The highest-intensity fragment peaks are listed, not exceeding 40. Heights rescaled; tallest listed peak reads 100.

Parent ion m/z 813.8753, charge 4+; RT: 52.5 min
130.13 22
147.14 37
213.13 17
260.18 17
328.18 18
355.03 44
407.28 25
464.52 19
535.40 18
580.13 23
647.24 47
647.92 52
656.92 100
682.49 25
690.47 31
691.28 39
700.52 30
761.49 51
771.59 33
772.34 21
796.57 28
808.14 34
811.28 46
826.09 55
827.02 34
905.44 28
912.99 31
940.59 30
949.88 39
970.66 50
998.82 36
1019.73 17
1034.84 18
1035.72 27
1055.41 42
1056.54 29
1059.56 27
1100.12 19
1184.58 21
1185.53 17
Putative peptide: RYVSGKRPDYAPMESSDEEDEEFQFIK
Posterior probability: 0.99
Other candidates: -
Theoretical neutral mass: 3251.4717 Da | Precursor error: +0.1 ppm | Backbone bonds with an ion: 16 of 26 | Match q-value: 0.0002 | From protein: Microfibrillar-associated protein 1A (Mfap1a, C0HKD8) | Location: 38-64 | Taxon: Mus musculus
Fragment assignments: 130.13 -> y1-17, 147.14 -> y1, 260.18 -> y2, 407.28 -> y3, 535.40 -> y4, 580.13 -> b15(3+), 647.24 -> b11(2+) or b17(3+), 682.49 -> y5, 690.47 -> b18(3+), 691.28 -> b6, 761.49 -> b13(2+), 771.59 -> b20(3+), 811.28 -> y6, 826.09 -> b14(2+), 912.99 -> b16(2+), 940.59 -> y7, 970.66 -> b17(2+), 998.82 -> b25(3+), 1034.84 -> b18(2+), 1055.41 -> y8, 1056.54 -> y8 isotope, 1059.56 -> b9, 1184.58 -> y9, 1185.53 -> y9 isotope

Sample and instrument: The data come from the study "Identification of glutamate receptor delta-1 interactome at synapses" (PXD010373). Material from Mus musculus was analysed. Recorded for this sample: strain: Swiss; material: brain synaptic membrane fraction; time: postnatal day 15; extract: immunoprecipitation, on-bead tryptic digest. Protease: trypsin. Instrument used: Orbitrap Fusion Lumos. Fragmentation used: HCD. MS2 resolution: low (0.5 m/z tolerance).